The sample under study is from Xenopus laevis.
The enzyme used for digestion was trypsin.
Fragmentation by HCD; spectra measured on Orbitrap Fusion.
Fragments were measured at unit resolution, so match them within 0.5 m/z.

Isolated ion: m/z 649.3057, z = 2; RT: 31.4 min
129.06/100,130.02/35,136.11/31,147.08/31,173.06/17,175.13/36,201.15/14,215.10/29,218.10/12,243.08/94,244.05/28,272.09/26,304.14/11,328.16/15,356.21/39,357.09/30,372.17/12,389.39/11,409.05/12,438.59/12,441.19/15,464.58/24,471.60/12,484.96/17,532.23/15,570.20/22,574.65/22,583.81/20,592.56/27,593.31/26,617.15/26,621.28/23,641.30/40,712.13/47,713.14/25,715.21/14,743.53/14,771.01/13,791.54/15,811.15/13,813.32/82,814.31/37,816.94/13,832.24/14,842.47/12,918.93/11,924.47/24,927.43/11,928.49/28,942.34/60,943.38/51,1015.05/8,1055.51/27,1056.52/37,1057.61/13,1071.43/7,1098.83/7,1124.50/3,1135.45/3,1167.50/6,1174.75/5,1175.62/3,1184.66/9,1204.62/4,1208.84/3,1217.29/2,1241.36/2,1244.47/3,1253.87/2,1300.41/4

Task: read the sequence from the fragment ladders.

With m/z 649.3057 and charge 2+, the precursor has a neutral mass of 1296.597 Da.

y series, read from the C-terminus, beginning at water plus a proton (19.018):
y1 175.13: +156.11 = R
y2 304.14: +129.01 = E
y3 441.19: +137.05 = H
y4 570.20: +129.01 = E
y5 641.30: +71.10 = A
y6 712.13: +70.83 = A
y7 813.32: +101.19 = T
y8 942.34: +129.02 = E
y9 1055.51: +113.17 = L/I
y10 1184.66: +129.15 = E
Last y ion to MH+: 112.94 = a mass that would fit L/I

The b-ion series, read from the N-terminus, with a start of 1.007 (one proton):
b2 243.08: +242.07 = maybe E + L/I, or K/Q + N; order not shown
b3 356.21: +113.13 = L/I

Combined: <112.94>ELETAAEHER. These steps give only the mass of each gap. Leu and Ile weigh the same, so both are written L.

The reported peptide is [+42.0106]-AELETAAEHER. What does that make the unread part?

Gap 112.94 -> [+42.0106]-A (113.048)
Whole peptide: calculated 1296.595 Da, measured 1296.597.

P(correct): 99%
Matched peaks:
243.08  b(2)+
813.32  y(7)+
942.34  y(8)+
712.13  y(6)+
641.30  y(5)+
356.21  b(3)+
814.31  y(7)+ isotope
175.13  y(1)+
215.10  a(2)+
1055.51  y(9)+
713.14  y(6)+ isotope
924.47  y(8)-H2O+
570.20  y(4)+
583.81  y(10)-H2O++
441.19  y(3)+
328.16  a(3)+
304.14  y(2)+
1184.66  y(10)+
1167.50  y(10)-NH3+